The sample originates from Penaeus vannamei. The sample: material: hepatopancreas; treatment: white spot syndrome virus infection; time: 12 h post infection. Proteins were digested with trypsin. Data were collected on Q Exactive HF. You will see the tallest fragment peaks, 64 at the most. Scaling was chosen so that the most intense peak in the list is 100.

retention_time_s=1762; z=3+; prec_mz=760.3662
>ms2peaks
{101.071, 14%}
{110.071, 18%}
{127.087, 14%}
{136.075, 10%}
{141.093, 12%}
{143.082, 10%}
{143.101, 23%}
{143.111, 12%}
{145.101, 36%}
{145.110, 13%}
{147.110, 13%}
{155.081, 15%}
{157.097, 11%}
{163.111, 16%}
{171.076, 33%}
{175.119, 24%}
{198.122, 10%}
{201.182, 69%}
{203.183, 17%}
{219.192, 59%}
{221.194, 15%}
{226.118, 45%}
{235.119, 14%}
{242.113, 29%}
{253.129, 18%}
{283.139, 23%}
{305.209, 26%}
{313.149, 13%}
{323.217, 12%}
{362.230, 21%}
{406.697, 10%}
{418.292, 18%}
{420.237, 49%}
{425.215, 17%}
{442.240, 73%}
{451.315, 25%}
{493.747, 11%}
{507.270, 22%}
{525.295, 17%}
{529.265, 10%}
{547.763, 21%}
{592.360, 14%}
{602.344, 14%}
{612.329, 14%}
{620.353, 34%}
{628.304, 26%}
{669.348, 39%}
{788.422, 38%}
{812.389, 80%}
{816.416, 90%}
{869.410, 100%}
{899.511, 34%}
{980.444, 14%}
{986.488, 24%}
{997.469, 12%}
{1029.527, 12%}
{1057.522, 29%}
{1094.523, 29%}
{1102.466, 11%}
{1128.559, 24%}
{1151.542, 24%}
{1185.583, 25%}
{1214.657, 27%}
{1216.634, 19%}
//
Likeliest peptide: [iTRAQ8plex]-GYSGFP[Oxidation]GAAGPQGP[Oxidation]AGEP[Oxidation]GPR
Certainty: favoured, 70%
Alternatives: other, outside chance, 30%
Neutral mass: 2278.077 Da
Fragment ions: 869.410 = y9 | 816.416 = b5 | 812.389 = y8 | 442.240 = y4 | 226.118 = PQ internal | 669.348 = b4 | 788.422 = a5 | 171.076 = P[Oxidation]G internal | 242.113 = P[Oxidation]GA internal | 1057.522 = b8 | 1094.523 = y11 | 628.304 = y6 | 1185.583 = b10 | 1151.542 = y12 | 175.119 = y1 | 1128.559 = b9 | 986.488 = b7 | 283.139 = GPQ internal | 547.763 = y11^2+ | 362.230 = b1 | 525.295 = b2 | 425.215 = y4-17 | 155.081 = GP internal | 127.087 = GP-28 internal | 612.329 = b3 | 980.444 = y10-17 | 101.071 = immonium Q | 313.149 = P[Oxidation]GAA internal | 1029.527 = a8 | 997.469 = y10 | 198.122 = PQ-28 internal | 406.697 = y8^2+ | 143.082 = AA internal | 136.075 = immonium Y